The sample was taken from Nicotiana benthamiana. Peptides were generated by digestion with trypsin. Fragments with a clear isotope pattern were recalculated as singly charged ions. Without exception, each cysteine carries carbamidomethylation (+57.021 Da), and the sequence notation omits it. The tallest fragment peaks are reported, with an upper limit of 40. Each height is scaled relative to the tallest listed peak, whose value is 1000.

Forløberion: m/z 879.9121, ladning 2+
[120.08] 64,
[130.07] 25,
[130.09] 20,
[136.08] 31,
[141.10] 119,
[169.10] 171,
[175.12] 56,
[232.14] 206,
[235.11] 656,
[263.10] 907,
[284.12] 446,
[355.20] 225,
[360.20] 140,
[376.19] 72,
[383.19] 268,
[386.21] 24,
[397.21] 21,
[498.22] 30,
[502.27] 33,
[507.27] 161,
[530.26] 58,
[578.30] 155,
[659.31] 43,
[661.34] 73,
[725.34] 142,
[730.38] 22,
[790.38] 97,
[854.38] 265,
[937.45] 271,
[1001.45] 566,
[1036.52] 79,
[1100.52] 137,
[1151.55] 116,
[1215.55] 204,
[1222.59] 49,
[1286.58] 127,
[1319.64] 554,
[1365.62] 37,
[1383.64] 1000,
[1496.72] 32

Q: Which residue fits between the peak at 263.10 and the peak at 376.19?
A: Here the gap is 113.09, a match for leucine or isoleucine (L/I) with its residue mass of 113.08.

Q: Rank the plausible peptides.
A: DFLPADVFEM(+15.99)AFQGR (99%)

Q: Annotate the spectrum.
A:
1383.64: y12+
263.10: b2+
235.11: a2+
1001.45: y8+
1319.64: y12-CH4SO+
284.12: int. PAD
937.45: y8-CH4SO+
383.19: int. PADV
854.38: y7+
232.14: y2+
1215.55: y10+
169.10: int. PA
507.27: y4+
578.30: y5+
725.34: y6+
360.20: y3+
1100.52: y9+
1286.58: y11+
141.10: int. PA-CO
1151.55: y10-CH4SO+
790.38: y7-CH4SO+
1036.52: y9-CH4SO+
661.34: y6-CH4SO+
376.19: b3+
120.08: imm. F
530.26: int. PADVF
175.12: y1+
1222.59: y11-CH4SO+
659.31: b6+
1365.62: y12-H2O+
1496.72: y13+
397.21: int. LPAD

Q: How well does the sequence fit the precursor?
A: The computed m/z is 879.9114; the error is therefore +0.8 ppm.

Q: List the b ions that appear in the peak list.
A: b2, b3 and b6.

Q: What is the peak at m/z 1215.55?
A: mz=1215.55; ion=y10+; description=the last 10 residues (DVFEMAFQGR), charge 1+